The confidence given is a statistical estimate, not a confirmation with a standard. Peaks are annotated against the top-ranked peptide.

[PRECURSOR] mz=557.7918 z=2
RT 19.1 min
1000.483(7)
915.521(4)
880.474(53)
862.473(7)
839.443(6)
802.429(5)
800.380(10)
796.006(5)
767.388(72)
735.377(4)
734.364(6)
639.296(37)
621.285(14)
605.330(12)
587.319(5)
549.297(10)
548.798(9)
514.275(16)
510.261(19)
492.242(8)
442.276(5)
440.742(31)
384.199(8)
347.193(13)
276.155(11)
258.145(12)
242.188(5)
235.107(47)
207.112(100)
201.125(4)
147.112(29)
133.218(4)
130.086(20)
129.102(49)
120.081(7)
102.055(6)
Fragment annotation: 147.112 y1+; 276.155 y2+; 347.193 y3+; 639.296 y5+; 767.388 y6+; 384.199 y6++; 880.474 y7+; 440.742 y7++; 514.275 y8++; 235.107 b2+; 605.330 b5+; 129.102 y1-H2O+; 130.086 y1-NH3+; 258.145 y2-H2O+; 492.242 y4-H2O+; 621.285 y5-H2O+; 862.473 y7-H2O+; 587.319 b5-H2O+; 207.112 a2+; 242.188 int. IK; 102.055 imm(E); 120.081 imm(F)
Shortlist:
#1 SFIKEYAEK (confident)
Modified residues: none
Elemental formula: C52H79N11O16
Calculated monoisotopic mass: 1113.5706 Da
Precursor error: -1.4 ppm
Bonds covered: 8 of 8
Protein: Butyryl-CoA:acetate CoA-transferase (CPZ25_020360, A0A4P9CD14)
Location: 2-10
Protein's organism: Eubacterium maltosivorans
Precursor neutral mass: 1113.569 Da

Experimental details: Organism: Eubacterium maltosivorans. Enzyme used for proteolysis: trypsin. Acquisition: HCD on Orbitrap Exploris 480.